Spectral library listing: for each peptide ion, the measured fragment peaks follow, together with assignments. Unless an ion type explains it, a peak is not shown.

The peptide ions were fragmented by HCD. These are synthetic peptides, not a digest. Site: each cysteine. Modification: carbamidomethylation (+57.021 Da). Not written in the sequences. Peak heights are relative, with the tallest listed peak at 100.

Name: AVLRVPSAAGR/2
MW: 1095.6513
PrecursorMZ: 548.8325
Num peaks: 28
112.087 9 imm R-NH3
143.118 26 a2
158.093 14 y1-NH3
171.113 24 b2
175.119 32 y1
215.114 15 y2-NH3
284.196 6 b3
286.152 8 y3-NH3
407.236 5 y8++
423.272 16 b4-NH3
440.299 22 b4
455.265 17 y9-NH3++
461.249 4 y5
463.779 9 y9++
511.373 7 a5
522.340 6 b5-NH3
539.371 13 b5
540.322 34 parent-NH3++
541.275 4 y6-NH3
558.299 100 y6
657.368 45 y7
723.455 7 b7
794.489 17 b8
796.444 18 y8-NH3
837.526 7 a9
865.526 18 b9
909.525 29 y9-NH3
922.551 21 b10
Confidence: 99%

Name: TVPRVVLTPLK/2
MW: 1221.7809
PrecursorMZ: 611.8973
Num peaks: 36
129.102 23 y1-H2O
130.086 15 y1-NH3
147.113 49 y1
173.129 34 a2
183.149 7 int PL-CO
201.124 19 b2
211.143 9 int PL
260.196 6 y2
312.194 2 int LTP
339.239 6 y3-H2O
357.249 87 y3
424.771 9 b8-H2O++
433.776 5 b8++
454.279 3 b4
458.297 16 y4
473.298 12 b9-H2O++
482.304 7 b9++
503.329 17 y9-NH3++
511.840 50 y9++
529.840 2 b10-H2O++
571.383 4 y5
602.894 69 parent-H2O++
624.419 2 a6
652.412 9 b6
666.432 4 int PRVVLT
737.504 2 a7
765.496 20 b7
769.514 3 y7
838.552 5 a8
848.534 26 b8-H2O
866.546 100 b8
1004.668 2 y9-H2O
1005.654 6 y9-NH3
1022.674 30 y9
1048.687 11 a10
1076.682 53 b10
Confidence: 99%